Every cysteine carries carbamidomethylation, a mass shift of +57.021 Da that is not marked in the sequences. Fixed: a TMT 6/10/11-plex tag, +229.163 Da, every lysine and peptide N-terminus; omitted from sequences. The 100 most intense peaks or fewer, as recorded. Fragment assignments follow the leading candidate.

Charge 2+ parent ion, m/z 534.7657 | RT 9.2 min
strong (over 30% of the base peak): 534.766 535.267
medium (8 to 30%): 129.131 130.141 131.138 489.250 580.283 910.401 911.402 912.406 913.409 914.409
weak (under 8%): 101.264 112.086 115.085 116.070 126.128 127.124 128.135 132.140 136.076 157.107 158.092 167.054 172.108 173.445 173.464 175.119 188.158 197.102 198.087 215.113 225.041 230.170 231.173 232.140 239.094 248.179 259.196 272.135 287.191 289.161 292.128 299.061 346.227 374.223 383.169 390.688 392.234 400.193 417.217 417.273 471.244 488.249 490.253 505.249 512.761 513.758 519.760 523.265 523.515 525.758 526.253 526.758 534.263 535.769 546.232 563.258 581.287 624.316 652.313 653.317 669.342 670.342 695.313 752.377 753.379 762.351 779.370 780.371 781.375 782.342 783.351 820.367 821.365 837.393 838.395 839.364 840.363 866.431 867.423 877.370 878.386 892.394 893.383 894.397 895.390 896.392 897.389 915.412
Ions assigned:
y1: 175.119
y2: 232.140
y3: 289.161
y4: 417.217
y5: 580.283
y6: 695.313
y7: 782.342
b1: 287.191
b2: 374.223
b3: 489.250
b4: 652.313
b5: 780.371
b6: 837.393
y1-H2O: 157.107
y1-NH3: 158.092
y2-NH3: 215.113
y3-NH3: 272.135
y4-NH3: 400.193
y5-NH3: 563.258
b3-H2O: 471.244
b6-NH3: 820.367
a1: 259.196
a2: 346.227
a4: 624.316
a5: 752.377
precursor-H2O++: 525.758
precursor-NH3++: 526.253
precursor++: 534.766
int. YQ: 292.128
imm R-NH3: 112.086
imm Y: 136.076
whole tag: 230.170
tag reporter: 126.128
tag reporter: 127.124
tag reporter: 128.135
tag reporter: 129.131
tag reporter: 130.141
tag reporter: 131.138
tag reporter iso1: 132.140
whole tag iso1: 231.173
b3 iso1: 490.253
precursor-NH3++ iso1: 526.758
precursor++ iso1: 535.267
precursor++ iso2: 535.769
y5 iso1: 581.287
b4 iso1: 653.317
a5 iso1: 753.379
b5 iso1: 781.375
y7 iso1: 783.351
b6-NH3 iso1: 821.365
b6 iso1: 838.395
Peptide matches:
1) GSDYQGGR (near certain, 99%)
Calculated monoisotopic mass: 1067.5199 Da | Matched intensity: 74% | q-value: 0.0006 | Neutral mass: 1067.517 Da | Residues whose order the peaks leave open: none

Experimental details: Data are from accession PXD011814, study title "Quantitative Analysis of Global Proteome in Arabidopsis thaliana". In terms of species, the sample is from Arabidopsis thaliana. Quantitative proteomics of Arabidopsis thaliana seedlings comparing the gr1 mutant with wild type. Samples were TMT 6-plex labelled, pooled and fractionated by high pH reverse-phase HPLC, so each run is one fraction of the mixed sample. The proteins were cleaved with trypsin. Instrument used: Q Exactive. Fragmentation used: HCD.